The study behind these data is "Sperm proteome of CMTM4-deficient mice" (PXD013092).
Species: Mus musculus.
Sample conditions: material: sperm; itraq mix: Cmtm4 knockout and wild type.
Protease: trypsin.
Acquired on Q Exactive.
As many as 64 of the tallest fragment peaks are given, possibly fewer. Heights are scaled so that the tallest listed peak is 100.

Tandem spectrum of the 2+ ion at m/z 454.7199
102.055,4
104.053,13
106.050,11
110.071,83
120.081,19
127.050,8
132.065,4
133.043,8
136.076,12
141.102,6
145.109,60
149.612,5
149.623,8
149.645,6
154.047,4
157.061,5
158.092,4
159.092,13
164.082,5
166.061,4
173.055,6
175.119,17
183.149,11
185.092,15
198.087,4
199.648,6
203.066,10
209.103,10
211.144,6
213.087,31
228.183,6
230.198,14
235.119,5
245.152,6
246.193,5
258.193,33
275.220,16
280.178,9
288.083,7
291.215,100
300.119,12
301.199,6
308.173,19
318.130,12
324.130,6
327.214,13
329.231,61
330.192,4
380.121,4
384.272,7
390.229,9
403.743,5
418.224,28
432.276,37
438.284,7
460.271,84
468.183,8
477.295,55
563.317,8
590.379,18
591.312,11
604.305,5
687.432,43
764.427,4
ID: [iTRAQ4plex]-LAMMPDS
Est. probability: 90%
Mods: an iTRAQ 4-plex tag on the N-terminus
Calculated mass: 907.4265 Da
Precursor error: -1.4 ppm
Cleavages seen: 5 of 6
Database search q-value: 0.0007
Organism: Mus musculus
Stretches of unproven order: P5-D6
Ion assignments: y1+ (106.050), y3+ (318.130), b1+ (258.193), b2+ (329.231), b3+ (460.271), b4+ (591.312), y2-H2O+ (203.066), y3-H2O+ (300.119), a1+ (230.198), a3+ (432.276), a4+ (563.317), imm(M) (104.053), intact tag (145.109)